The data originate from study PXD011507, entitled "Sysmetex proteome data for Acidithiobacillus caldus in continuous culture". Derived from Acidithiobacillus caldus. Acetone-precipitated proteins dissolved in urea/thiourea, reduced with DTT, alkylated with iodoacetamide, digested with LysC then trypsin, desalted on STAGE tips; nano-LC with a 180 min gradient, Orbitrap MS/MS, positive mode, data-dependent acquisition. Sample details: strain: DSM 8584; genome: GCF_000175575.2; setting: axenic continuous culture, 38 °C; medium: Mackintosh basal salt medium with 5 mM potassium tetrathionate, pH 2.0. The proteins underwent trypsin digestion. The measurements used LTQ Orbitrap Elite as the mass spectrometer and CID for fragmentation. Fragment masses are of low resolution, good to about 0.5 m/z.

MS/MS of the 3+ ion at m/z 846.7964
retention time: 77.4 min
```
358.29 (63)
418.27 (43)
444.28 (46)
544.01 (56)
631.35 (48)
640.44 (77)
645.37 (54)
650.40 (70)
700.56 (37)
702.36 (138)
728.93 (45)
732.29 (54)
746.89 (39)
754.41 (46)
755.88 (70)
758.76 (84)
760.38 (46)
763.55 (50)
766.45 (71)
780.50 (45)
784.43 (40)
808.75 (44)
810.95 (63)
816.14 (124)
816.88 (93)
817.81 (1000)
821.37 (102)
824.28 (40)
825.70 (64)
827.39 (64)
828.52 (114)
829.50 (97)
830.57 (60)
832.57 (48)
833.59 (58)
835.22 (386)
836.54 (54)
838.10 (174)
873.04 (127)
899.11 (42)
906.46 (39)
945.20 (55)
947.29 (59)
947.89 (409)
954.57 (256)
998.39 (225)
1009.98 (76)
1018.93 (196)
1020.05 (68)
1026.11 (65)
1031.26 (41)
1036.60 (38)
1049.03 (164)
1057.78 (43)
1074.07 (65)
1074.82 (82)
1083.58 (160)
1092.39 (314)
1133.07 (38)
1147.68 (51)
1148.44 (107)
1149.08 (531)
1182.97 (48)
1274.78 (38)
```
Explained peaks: 650.40 -> y6; 763.55 -> y7; 817.81 -> y15^2; 899.11 -> y16^2; 947.89 -> y17^2; 998.39 -> y18^2; 1049.03 -> y19^2; 1092.39 -> y20^2; 1149.08 -> y21^2; 645.37 -> b6; 945.20 -> b17^2
Possible peptides: {"IEISTTPYEHPIAPLLLDFAAAR": "90%"}
Molecular formula: C118H184N28O34
Calculated mass: 2537.3530 Da
Mass error: +5.7 ppm
Backbone bonds with an ion: 9 of 22
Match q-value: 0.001
Observed mass: 2537.367 Da